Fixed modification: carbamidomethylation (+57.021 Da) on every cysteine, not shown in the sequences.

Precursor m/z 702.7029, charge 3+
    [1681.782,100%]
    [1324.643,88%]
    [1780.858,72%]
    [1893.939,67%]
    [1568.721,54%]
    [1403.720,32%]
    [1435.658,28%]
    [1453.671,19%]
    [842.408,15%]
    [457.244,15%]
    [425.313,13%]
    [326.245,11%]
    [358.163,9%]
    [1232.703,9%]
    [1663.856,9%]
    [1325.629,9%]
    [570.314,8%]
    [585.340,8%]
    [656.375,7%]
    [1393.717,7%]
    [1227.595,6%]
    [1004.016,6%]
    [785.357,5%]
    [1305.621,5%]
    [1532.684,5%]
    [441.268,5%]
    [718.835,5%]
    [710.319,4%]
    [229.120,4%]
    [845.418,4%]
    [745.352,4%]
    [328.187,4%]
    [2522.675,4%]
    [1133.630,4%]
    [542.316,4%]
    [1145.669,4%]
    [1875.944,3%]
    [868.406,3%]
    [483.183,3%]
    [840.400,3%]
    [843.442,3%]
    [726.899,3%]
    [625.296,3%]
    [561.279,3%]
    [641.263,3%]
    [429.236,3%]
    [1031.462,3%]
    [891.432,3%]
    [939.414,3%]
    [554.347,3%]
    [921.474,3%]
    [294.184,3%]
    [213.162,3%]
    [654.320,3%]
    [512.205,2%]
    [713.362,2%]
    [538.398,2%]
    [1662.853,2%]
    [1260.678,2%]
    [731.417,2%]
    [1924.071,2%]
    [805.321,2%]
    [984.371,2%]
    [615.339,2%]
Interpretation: VLLVIDEPHTDW[Dioxidation]AKYFK - very likely, 85%
Mods: dioxidation on W12
Monoisotopic mass: 2105.0833 Da
Explained peaks: {"b2": 213.162, "internal ID": 229.120, "y2": 294.184, "b3": 326.245, "internal VID": 328.187, "internal IDE": 358.163, "b4": 425.313, "internal LVID": 441.268, "y3": 457.244, "b5": 538.398, "y4": 585.340, "y5": 656.375, "y11-NH3^2": 718.835, "y16^2": 1004.016, "y9": 1227.595, "y10": 1324.643, "y11-H2O": 1435.658, "y11": 1453.671, "y12": 1568.721, "y13": 1681.782, "y14": 1780.858, "y15-H2O": 1875.944, "y15": 1893.939}

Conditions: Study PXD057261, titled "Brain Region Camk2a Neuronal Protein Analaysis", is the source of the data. The sample derives from Mus musculus. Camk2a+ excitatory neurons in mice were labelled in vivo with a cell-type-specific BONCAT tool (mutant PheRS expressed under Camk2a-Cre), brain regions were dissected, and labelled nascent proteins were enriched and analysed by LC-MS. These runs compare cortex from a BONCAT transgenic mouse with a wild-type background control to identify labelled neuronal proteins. The sample: extract: BONCAT-labelled protein enrichment (DBCO beads). Protein digestion was performed with trypsin. Recorded on timsTOF Pro.